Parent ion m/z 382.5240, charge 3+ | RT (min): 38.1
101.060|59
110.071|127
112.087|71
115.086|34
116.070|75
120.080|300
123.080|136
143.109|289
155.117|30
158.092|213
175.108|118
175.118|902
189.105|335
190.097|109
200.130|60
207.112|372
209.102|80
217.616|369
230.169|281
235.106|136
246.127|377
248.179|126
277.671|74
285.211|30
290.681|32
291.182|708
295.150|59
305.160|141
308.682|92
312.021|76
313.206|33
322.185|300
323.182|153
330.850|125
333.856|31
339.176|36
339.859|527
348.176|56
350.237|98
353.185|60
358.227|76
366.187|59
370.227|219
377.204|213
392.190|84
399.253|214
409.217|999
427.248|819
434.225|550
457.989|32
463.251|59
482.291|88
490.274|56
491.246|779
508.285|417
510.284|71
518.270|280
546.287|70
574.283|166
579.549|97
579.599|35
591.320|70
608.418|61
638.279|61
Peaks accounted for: 175.118 = y1 +R | 322.185 = y2 +F | 409.217 = y3 +S | 508.285 = y4 +V | 377.204 = b1 +(+229.16)-M(+15.99) | 434.225 = b2 +G | 491.246 = b3 +G | 638.279 = b4 +M(+15.99) | 158.092 = y1-NH3 | 305.160 = y2-NH3 | 392.190 = y3-NH3 | 490.274 = y4-H2O | 591.320 = y5-CH4SO | 370.227 = b2-CH4SO | 427.248 = b3-CH4SO | 574.283 = b4-CH4SO | 463.251 = a3 | 112.087 = imm(R-NH3) | 120.080 = imm(F) | 230.169 = cleaved tag
What it could be:
#1 (+229.16)-M(+15.99)GGM(+15.99)VSFR (confident)
PTMs: a TMT 6/10/11-plex tag on the N-terminus, oxidation on M1 and oxidation on M4 | Formula: C45[13C]4H81N12[15N]O14S2 | Calculated mass: 1144.5572 Da | Precursor error: -6.1 ppm | Explained intensity: 52% | From protein: Acetyl-CoA carboxylase 1 (Acaca, Q5SWU9) | Location: 1232-1239 | Organism: Mus musculus | Precursor neutral mass: 1144.550 Da | Order not shown by the fragments: none

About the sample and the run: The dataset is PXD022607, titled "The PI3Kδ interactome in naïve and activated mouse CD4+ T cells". The specimen is from Mus musculus. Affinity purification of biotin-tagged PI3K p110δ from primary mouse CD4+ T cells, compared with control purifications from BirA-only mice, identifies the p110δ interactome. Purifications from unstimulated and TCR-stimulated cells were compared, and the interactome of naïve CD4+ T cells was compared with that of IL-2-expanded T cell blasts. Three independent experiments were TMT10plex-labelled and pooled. The sample: material: CD4+ T cell blasts; extract: streptavidin affinity purification; mixed: p110δ-AviTag vs control pull-down, unstimulated vs TCR-stimulated. The digestion used trypsin. Tandem mass spectra were obtained on Q Exactive Plus by means of HCD fragmentation.